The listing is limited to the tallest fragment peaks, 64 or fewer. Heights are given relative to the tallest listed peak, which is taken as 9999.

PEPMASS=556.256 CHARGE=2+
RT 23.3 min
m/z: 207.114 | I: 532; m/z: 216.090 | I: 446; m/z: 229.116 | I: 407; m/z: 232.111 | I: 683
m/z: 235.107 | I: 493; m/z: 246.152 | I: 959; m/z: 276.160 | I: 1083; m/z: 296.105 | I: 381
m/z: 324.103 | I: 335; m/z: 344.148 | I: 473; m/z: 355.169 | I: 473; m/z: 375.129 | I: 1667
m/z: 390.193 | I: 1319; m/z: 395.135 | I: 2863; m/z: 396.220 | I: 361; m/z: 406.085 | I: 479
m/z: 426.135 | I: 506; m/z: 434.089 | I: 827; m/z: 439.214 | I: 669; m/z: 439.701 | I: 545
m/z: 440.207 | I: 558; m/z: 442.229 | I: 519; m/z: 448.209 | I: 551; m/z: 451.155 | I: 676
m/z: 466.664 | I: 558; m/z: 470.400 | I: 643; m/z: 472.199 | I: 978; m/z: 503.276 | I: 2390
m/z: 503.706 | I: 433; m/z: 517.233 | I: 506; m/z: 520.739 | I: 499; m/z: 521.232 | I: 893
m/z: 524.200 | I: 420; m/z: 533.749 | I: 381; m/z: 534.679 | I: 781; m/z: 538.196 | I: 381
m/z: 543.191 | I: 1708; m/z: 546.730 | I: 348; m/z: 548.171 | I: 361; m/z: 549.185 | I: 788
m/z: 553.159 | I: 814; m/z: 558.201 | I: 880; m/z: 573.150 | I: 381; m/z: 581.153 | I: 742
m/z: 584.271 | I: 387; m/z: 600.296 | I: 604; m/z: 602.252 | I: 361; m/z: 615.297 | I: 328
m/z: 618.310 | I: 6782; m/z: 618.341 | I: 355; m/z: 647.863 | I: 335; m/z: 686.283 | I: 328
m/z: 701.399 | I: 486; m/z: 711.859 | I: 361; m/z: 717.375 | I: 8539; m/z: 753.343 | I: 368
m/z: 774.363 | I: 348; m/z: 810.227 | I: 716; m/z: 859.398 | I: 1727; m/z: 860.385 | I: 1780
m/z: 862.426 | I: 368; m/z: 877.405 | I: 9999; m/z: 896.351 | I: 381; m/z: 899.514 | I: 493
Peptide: AYC[Carbamidomethyl]VDLNEK 0.99
Mods: carbamidomethylation on C3
Intensity explained: 64%
Bonds covered: 7 of 8
Organism: Caulobacter vibrioides
Observed mass: 1110.497 Da
Peptide ends: one end was not made by the enzyme
Annotation: 877.41 (y7); 717.38 (y6); 618.31 (y5); 395.14 (b3); 503.28 (y4); 860.39 (y7-NH3); 859.40 (y7-H2O); 375.13 (int. C[Carbamidomethyl]VD); 390.19 (y3); 276.16 (y2); 472.20 (int. DLNE); 439.21 (y7++); 600.30 (y5-H2O); 207.11 (a2); 442.23 (int. VDLN); 520.74 (y8++); 235.11 (b2); 229.12 (int. DL); 538.20 (int. YC[Carbamidomethyl]VD)

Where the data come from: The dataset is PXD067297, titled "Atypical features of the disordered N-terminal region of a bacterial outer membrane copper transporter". The sample was prepared from Caulobacter vibrioides NA1000. Sample conditions: strain: NA1000; medium: PYE. Protease: trypsin. Acquisition instrument: timsTOF Pro.